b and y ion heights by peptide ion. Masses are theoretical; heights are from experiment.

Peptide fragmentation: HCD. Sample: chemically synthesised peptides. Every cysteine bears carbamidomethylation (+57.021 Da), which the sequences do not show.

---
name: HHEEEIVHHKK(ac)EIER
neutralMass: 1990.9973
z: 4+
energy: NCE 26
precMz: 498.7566
peaks:
  138.066: 4  # b2++
  175.119: 6  # y1+
  267.109: 7  # b4++
  275.125: 30  # b2+
  331.630: 29  # b5++
  358.701: 8  # y5++
  373.540: 32  # y8+++
  388.172: 7  # b6++
  406.563: 18  # y9+++
  417.246: 6  # y3+
  422.748: 38  # y6++
  426.211: 5  # b10+++
  444.258: 20  # y10+++
  482.913: 16  # b11+++
  487.272: 19  # y11+++
  491.277: 54  # y7++
  506.236: 13  # b8++
  525.927: 5  # b12+++
  546.288: 20  # y4+
  559.807: 100  # y8++
  573.300: 32  # y13+++
  574.765: 9  # b9++
  609.341: 81  # y9++
  618.987: 84  # y14+++
  662.253: 55  # b5+
  665.883: 26  # y10++
  716.394: 8  # y5+
  775.337: 26  # b6+
  874.405: 15  # b7+

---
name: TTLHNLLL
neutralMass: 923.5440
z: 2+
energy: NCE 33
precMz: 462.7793
peaks:
  132.102: 48  # y1+
  203.103: 9  # b2+
  245.186: 14  # y2+
  284.148: 10  # b5++
  340.690: 7  # b6++
  453.246: 17  # b4+
  567.289: 66  # b5+
  609.372: 3  # y5+
  680.373: 100  # b6+
  793.457: 10  # b7+

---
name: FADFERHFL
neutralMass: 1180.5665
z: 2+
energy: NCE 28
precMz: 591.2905
peaks:
  132.102: 3  # y1+
  219.113: 30  # b2+
  279.170: 30  # y2+
  334.140: 26  # b3+
  416.229: 7  # y3+
  424.724: 21  # y6++
  452.209: 46  # b7++
  482.238: 36  # y7++
  517.756: 44  # y8++
  525.743: 43  # b8++
  572.330: 15  # y4+
  610.251: 4  # b5+
  701.373: 23  # y5+
  766.352: 16  # b6+
  848.441: 36  # y6+
  903.411: 65  # b7+
  963.468: 100  # y7+
  1034.505: 34  # y8+
  1050.479: 3  # b8+

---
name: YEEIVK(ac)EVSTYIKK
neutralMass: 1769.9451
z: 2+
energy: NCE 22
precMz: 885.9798
peaks:
  147.113: 21  # y1+
  275.208: 35  # y2+
  293.113: 24  # b2+
  388.292: 6  # y3+
  422.156: 60  # b3+
  535.240: 42  # b4+
  551.355: 7  # y4+
  618.864: 8  # y10++
  634.308: 25  # b5+
  652.403: 17  # y5+
  675.406: 23  # y11++
  739.435: 47  # y6+
  739.927: 99  # y12++
  804.414: 38  # b6+
  838.503: 28  # y7+
  933.456: 22  # b7+
  967.546: 70  # y8+
  1032.525: 28  # b8+
  1137.651: 100  # y9+
  1236.720: 79  # y10+
  1349.804: 20  # y11+
  1496.752: 21  # b12+

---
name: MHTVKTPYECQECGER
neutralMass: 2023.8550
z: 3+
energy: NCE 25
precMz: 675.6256
peaks:
  175.119: 3  # y1+
  269.107: 47  # b2+
  361.183: 1  # y3+
  370.154: 6  # b3+
  469.676: 5  # y7++
  479.744: 3  # b8++
  521.214: 6  # y4+
  544.266: 6  # b9++
  624.281: 4  # b10++
  650.256: 8  # y5+
  664.256: 16  # y10++
  688.310: 3  # b11++
  698.365: 2  # b6+
  714.780: 4  # y11++
  752.832: 4  # b12++
  778.315: 5  # y6+
  778.827: 11  # y12++
  828.361: 14  # y13++
  878.885: 100  # y14++
  938.345: 10  # y7+
  947.415: 11  # y15++
  1067.388: 5  # y8+
  1087.524: 3  # b9+
  1230.451: 1  # y9+
  1327.504: 9  # y10+
  1428.552: 3  # y11+